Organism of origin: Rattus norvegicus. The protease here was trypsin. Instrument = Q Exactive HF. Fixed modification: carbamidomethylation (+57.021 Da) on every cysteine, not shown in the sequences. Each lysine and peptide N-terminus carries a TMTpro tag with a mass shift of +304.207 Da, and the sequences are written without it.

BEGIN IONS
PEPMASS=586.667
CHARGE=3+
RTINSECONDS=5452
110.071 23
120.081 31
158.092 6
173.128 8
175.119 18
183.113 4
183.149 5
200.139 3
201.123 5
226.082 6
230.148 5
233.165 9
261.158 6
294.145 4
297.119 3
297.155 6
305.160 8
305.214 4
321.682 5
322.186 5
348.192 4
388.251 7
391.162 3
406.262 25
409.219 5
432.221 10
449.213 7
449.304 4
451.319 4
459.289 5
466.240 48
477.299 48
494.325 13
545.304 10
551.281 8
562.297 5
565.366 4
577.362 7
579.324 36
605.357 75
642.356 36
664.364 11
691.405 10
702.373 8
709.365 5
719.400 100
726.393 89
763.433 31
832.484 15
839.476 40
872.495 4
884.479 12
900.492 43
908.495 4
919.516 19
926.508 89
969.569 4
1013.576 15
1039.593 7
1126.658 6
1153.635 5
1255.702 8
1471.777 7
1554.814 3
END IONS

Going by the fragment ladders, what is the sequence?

Charge 3+ and m/z 586.667 put the neutral mass of the precursor at 1756.979 Da.

y ions in order from the C-terminus, measured from water plus a proton (19.018):
y1 175.119: +156.101 = R
y2 322.186: +147.067 = F
y3 409.219: +87.033 = S
y4 466.240: +57.021 = G
y5 579.324: +113.084 = L/I
y6 726.393: +147.069 = F
y7 839.476: +113.083 = L/I
y8 926.508: +87.032 = S
y9 1039.593: +113.085 = L/I
y10 1153.635: +114.042 = N
MH+ exceeds the last y ion by 604.35, corresponding to a gap, left open

b-ion series, N-terminus onward, starting at 1.007 (a proton):
b1 406.262: +405.255 = T with the terminal +304.21
b2 477.299: +71.037 = A
b3 605.357: +128.058 = Q
b4 719.400: +114.043 = N
b5 832.484: +113.084 = L/I
b6 919.516: +87.032 = S

TAQNLSIFLGSFR matches; calculated mass 1756.980 Da. The ladders do not distinguish L from I.

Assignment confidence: 0.99
Fragment assignments:
120.081 → immonium F
158.092 → y(1)-NH3+
173.128 → int(LS-CO)
175.119 → y(1)+
183.113 → int(LS-H2O)
201.123 → int(LS)
233.165 → int(IF-CO)
261.158 → int(IF)
305.160 → y(2)-NH3+
305.214 → tag ion
322.186 → y(2)+
348.192 → int(SIF)
406.262 → b(1)+
409.219 → y(3)+
449.213 → y(4)-NH3+
449.304 → a(2)+
459.289 → b(2)-H2O+
466.240 → y(4)+
477.299 → b(2)+
562.297 → y(5)-NH3+
577.362 → a(3)+
579.324 → y(5)+
605.357 → b(3)+
691.405 → a(4)+
702.373 → b(4)-NH3+
709.365 → y(6)-NH3+
719.400 → b(4)+
726.393 → y(6)+
832.484 → b(5)+
839.476 → y(7)+
908.495 → y(8)-H2O+
919.516 → b(6)+
926.508 → y(8)+
1039.593 → y(9)+
1153.635 → y(10)+